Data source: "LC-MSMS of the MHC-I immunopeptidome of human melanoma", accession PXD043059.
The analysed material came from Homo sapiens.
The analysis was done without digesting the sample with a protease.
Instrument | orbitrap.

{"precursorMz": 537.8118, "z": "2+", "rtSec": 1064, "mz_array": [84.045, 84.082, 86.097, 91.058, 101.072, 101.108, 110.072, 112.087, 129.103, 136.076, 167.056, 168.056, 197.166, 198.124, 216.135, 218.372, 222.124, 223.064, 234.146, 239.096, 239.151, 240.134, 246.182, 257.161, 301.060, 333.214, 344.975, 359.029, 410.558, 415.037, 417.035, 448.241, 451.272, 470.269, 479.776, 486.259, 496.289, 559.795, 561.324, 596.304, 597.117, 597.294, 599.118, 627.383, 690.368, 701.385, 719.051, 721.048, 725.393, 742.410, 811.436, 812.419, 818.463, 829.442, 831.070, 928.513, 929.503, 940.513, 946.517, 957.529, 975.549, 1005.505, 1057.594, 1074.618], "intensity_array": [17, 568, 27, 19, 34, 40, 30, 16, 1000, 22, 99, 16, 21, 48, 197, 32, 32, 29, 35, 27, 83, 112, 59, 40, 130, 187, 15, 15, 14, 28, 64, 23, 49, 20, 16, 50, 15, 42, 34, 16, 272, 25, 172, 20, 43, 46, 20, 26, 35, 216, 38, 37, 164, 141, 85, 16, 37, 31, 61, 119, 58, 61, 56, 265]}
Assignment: KQKELDSKV (99%)
Mass error: +0.9 ppm
Share of listed intensity explained: 47%
Backbone bonds with an ion: 8 of 8
Protein match: Signal transducer and activator of transcription 1-alpha/beta (STAT1, P42224)
Protein positions: 138-146
Taxon: Homo sapiens
Precursor neutral mass: 1073.609 Da
Residues whose order the peaks leave open: none
Identified fragments:
84.045  immonium E-18
84.082  immonium K-17
86.097  immonium L/I
101.072  immonium Q
101.108  a(1)
239.151  b(2)-18
240.134  b(2)-17
246.182  y(2)
257.161  b(2)
333.214  y(3)
448.241  y(4)
470.269  b(8)-18^2
486.259  KELD internal
496.289  b(4)-18
561.324  y(5)
627.383  b(5)
690.368  y(6)
742.410  b(6)
811.436  b(7)-18
812.419  b(7)-17
818.463  y(7)
829.442  b(7)
928.513  y(8)-18
929.503  y(8)-17
940.513  b(8)-17
946.517  y(8)
957.529  b(8)
1074.618  parent